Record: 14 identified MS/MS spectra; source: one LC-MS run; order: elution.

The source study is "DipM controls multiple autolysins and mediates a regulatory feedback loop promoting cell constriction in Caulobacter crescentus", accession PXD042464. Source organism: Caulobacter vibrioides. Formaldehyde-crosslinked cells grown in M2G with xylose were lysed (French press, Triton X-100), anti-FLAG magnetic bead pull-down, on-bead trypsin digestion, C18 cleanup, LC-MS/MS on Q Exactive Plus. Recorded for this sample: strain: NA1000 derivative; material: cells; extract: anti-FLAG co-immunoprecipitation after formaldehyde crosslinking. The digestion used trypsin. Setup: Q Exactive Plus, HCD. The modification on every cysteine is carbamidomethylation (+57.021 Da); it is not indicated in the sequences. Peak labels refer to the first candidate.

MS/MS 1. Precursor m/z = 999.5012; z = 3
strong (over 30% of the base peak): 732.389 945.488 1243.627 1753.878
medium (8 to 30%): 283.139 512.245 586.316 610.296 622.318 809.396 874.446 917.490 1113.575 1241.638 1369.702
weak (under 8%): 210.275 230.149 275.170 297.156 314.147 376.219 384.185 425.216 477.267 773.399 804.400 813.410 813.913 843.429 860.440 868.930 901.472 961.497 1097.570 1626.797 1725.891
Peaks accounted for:
- internal TK, 230.149
- y2, 275.170
- internal QPG, 283.139
- internal PAQ, 297.156
- internal QQG, 314.147
- y3, 376.219
- internal PGQT, 384.185
- internal PAQQ, 425.216
- y4, 477.267
- internal PGQTQ, 512.245
- internal PGTTTK, 586.316
- internal PAQQGQ, 610.296
- y12++, 622.318
- y7, 732.389
- b7, 773.399
- b16-H2O++, 804.400
- b16++, 813.410
- b16++ isotope, 813.913
- y8-NH3, 843.429
- y8, 860.440
- b17-NH3++, 868.930
- b8, 874.446
- a9, 917.490
- b9, 945.488
- y9, 961.497
- b11, 1113.575
- b12, 1241.638
- y12, 1243.627
- b13, 1369.702
- b17, 1753.878
Call: FRVNAGQTAPAQQGQAQPGQTQPGTTTKQ
Est. probability: 99%

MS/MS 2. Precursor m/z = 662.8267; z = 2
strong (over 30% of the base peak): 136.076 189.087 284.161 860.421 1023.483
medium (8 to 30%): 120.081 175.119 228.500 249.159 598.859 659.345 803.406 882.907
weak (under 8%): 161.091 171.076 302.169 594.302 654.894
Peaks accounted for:
- imm. Y, 136.076
- a2, 161.091
- b2-H2O, 171.076
- y1, 175.119
- b2, 189.087
- b3-H2O, 284.161
- b3, 302.169
- y5, 659.345
- y7, 803.406
- y8, 860.421
- y9, 1023.483
Call: TSIYGGSNEIQR
Est. probability: 99%

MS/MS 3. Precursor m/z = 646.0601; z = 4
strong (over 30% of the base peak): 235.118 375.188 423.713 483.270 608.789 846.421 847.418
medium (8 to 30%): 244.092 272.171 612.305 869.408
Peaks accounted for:
- internal PH, 235.118
- b3-H2O, 244.092
- y2, 272.171
- y6++, 375.188
- y7++, 423.713
- y4, 483.270
- b11++, 608.789
- y5, 612.305
- y7, 846.421
- y7 isotope, 847.418
Call: SSSFNTGRIEHIYQDPHEPNPR
Est. probability: 90%

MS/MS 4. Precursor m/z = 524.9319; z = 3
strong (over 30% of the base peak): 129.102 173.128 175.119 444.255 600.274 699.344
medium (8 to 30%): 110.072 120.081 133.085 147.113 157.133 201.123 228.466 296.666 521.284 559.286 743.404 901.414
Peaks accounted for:
- y1, 175.119
- y4, 444.255
- y5, 559.286
- b6, 600.274
- b7, 699.344
- y7, 743.404
- b9, 901.414
Call: RAADADVMAIDPATR
Est. probability: 99%

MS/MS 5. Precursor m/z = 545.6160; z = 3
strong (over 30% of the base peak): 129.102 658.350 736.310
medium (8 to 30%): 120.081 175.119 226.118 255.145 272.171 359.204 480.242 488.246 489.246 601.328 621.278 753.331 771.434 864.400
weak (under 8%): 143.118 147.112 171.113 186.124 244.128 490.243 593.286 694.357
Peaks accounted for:
- imm. F, 120.081
- internal LG-CO, 143.118
- internal LG, 171.113
- y1, 175.119
- internal DK, 244.128
- y2-NH3, 255.145
- y2, 272.171
- y3, 359.204
- b8-H2O++, 480.242
- y4, 488.246
- b8++, 489.246
- b4, 490.243
- a5, 593.286
- y5, 601.328
- b5, 621.278
- y6, 658.350
- b6, 736.310
- y7, 771.434
- b7, 864.400
Call: FRDAMDKLGLESPR
Est. probability: 99%

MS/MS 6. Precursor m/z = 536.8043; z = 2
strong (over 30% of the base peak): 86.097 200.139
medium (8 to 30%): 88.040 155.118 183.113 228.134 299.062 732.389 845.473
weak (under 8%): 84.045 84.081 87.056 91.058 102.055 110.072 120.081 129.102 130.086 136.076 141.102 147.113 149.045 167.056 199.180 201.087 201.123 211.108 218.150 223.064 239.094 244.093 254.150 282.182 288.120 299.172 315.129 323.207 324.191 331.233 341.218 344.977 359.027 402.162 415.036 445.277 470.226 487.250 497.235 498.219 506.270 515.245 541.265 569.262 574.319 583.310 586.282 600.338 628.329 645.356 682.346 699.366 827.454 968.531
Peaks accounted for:
- imm. E-H2O, 84.045
- imm. K-NH3, 84.081
- imm. L/I, 86.097
- a1, 87.056
- imm. E, 102.055
- y1-H2O, 129.102
- y1-NH3, 130.086
- y1, 147.113
- a2, 200.139
- internal AE, 201.087
- y2-NH3, 201.123
- b2-NH3, 211.108
- y2, 218.150
- b2, 228.134
- internal EN, 244.093
- internal SAE, 288.120
- internal NLA, 299.172
- internal AEN, 315.129
- b3-H2O, 323.207
- b3-NH3, 324.191
- y3, 331.233
- b3, 341.218
- internal SAEN, 402.162
- y4, 445.277
- y5, 574.319
- a6, 600.338
- b6, 628.329
- y6, 645.356
- y7, 732.389
- y8-H2O, 827.454
- y8, 845.473
Call: NILSAENLAK
Est. probability: 99%

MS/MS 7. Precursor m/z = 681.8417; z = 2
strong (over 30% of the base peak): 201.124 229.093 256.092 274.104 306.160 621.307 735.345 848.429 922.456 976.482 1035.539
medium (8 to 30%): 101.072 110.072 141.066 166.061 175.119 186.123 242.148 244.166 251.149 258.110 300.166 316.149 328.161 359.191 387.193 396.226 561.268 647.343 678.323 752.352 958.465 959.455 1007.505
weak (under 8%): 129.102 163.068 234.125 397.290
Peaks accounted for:
- imm. Q, 101.072
- b2-H2O, 141.066
- y1, 175.119
- internal SI, 201.124
- internal IQ, 242.148
- b3-H2O, 256.092
- b3, 274.104
- y2, 306.160
- internal SID, 316.149
- a4, 359.191
- b4, 387.193
- y5, 621.307
- y6, 678.323
- y7, 735.345
- y8, 848.429
- y9-NH3, 959.455
- y9, 976.482
Call: GTDIQLGGSIDMR
Est. probability: 90%

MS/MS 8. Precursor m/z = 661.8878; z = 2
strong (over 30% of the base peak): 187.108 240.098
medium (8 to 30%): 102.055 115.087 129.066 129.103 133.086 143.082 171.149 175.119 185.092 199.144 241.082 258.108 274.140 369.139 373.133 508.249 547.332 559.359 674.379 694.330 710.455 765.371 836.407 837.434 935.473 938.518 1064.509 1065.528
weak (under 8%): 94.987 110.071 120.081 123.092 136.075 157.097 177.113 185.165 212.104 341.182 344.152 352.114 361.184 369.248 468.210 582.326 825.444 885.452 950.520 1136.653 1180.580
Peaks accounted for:
- imm. E, 102.055
- a2, 171.149
- y2, 187.108
- b2, 199.144
- y3, 274.140
- b4, 369.248
- b7, 710.455
- b11, 1136.653
Call: VVLGVKNPLESPA
Est. probability: 90%
Further peaks fit a co-eluting peptide: AADDLYDGITLR, 2+, precursor 661.83. Ions: b2 143.082, y1 175.119, b3 258.108, b4 373.133, y5 559.359, y6 674.379, y10 1180.580

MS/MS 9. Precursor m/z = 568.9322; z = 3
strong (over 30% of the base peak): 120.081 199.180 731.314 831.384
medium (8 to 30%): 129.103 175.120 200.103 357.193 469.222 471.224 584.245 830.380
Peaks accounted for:
- imm. F, 120.081
- y1, 175.120
- internal AQ, 200.103
- y3, 469.222
- y4, 584.245
- y5, 731.314
- y6, 830.380
Call: QYGAQAQQVFDMYR
Est. probability: 90%

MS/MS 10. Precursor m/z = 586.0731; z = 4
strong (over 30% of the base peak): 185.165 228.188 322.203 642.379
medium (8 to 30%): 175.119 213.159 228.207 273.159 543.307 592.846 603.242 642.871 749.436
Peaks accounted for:
- y1, 175.119
- a2, 185.165
- b2, 213.159
- y5++, 322.203
- y9++, 543.307
- y10++, 592.846
- y11++, 642.379
- y13++, 749.436
Call: IVSTSQEVDVVVLDVDPSKRR
Est. probability: 90%

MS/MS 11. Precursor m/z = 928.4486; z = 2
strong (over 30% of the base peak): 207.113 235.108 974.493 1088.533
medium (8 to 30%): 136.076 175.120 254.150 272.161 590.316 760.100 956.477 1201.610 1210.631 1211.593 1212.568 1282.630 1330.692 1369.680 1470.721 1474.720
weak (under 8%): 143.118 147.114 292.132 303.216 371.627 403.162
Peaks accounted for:
- imm. Y, 136.076
- y1, 147.114
- a2, 207.113
- b2, 235.108
- internal FGS, 292.132
- internal WSE, 403.162
- y5, 590.316
- y8-H2O, 956.477
- y8, 974.493
- y9, 1088.533
- y10, 1201.610
- y13, 1474.720
Call: AYFGSELNPTWSEQVK
Est. probability: 90%

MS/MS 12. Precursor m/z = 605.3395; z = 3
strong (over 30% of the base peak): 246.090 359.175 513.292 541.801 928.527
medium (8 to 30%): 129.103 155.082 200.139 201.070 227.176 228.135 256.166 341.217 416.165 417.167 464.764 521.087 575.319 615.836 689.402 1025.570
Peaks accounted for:
- y1-H2O, 129.103
- internal GP, 155.082
- y2-H2O, 200.139
- internal LI, 227.176
- internal NL, 228.135
- b2, 246.090
- internal NLI, 341.217
- b3, 359.175
- y10++, 464.764
- y11++, 513.292
- y12++, 541.801
- y7, 689.402
- y10, 928.527
- y11, 1025.570
Call: MNLILFGPPAAGKGTQAK
Est. probability: 90%

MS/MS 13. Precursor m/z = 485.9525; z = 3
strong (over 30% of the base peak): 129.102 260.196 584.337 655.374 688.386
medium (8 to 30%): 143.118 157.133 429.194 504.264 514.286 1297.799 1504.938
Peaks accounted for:
- y1-H2O, 129.102
- a2, 143.118
- y2, 260.196
- internal AIED, 429.194
- y4, 504.264
- b6, 584.337
- b7, 655.374
- y6, 688.386
Call: GIDKAVAIAIEDIK
Est. probability: 90%

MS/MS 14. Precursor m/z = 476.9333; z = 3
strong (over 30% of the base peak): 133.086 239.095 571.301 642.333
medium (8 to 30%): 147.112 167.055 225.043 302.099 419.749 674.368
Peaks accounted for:
- y1, 147.112
- internal DGE, 302.099
- b4, 571.301
- b5, 642.333
- y6, 674.368
Call: WRLDAIDGELLK
Est. probability: 90%